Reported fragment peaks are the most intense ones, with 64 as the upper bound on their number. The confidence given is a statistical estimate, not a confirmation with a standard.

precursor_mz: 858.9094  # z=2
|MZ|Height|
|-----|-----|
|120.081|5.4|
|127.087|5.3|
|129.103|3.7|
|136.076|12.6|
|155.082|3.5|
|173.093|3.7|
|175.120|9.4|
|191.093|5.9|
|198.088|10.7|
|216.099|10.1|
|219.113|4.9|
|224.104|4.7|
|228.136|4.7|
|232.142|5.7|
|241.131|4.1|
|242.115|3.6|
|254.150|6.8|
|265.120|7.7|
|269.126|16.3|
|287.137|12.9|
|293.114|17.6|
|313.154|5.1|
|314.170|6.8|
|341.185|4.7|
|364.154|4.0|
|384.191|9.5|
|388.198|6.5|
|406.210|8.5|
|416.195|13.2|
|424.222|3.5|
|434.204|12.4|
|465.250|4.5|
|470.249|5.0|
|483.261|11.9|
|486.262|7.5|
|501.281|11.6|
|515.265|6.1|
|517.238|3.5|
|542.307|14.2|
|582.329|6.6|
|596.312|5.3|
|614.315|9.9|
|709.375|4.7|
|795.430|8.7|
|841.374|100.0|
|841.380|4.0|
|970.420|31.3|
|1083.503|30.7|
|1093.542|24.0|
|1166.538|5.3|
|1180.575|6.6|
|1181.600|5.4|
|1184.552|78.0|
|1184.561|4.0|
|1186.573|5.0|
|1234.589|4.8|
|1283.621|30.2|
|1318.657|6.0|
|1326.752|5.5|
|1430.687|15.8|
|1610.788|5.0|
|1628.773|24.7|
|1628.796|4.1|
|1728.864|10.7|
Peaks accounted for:
m/z 175.120: y1 +R
m/z 232.142: y2 +G
m/z 470.249: y4 +HT
m/z 841.374: y7 +PC[+57.0215]N
m/z 970.420: y8 +E
m/z 1083.503: y9 +L
m/z 1184.552: y10 +T
m/z 1283.621: y11 +V
m/z 1430.687: y12 +F
m/z 216.099: b3 +GGT
m/z 287.137: b4 +A
m/z 434.204: b5 +F
m/z 1166.538: y10-H2O
m/z 198.088: b3-H2O
m/z 269.126: b4-H2O
m/z 416.195: b5-H2O
m/z 515.265: b6-H2O
m/z 406.210: a5
m/z 155.082: internal TA-H2O
m/z 173.093: internal TA
m/z 219.113: internal AF
m/z 120.081: F immonium
Proposed peptides:
#1 GGTAFVTLEPC[+57.0215]NHTGR (confidence 99%)
Mods: carbamidomethylation on C11
Precursor error: -0.4 ppm
Bond coverage: 10 of 15
Organism: Streptomyces rimosus
Order not shown by the fragments: G1-T3, P10-N12, H13-T14

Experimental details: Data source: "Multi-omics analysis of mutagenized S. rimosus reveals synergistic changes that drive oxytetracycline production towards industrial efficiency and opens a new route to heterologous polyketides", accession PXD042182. The biological material was derived from Streptomyces rimosus subsp. rimosus. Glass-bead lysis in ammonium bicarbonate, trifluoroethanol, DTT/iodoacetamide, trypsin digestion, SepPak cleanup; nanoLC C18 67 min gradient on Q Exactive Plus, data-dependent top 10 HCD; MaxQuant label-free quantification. For digestion, trypsin was used. Processing: isotope clusters collapsed and converted to charge 1; other peaks left as measured.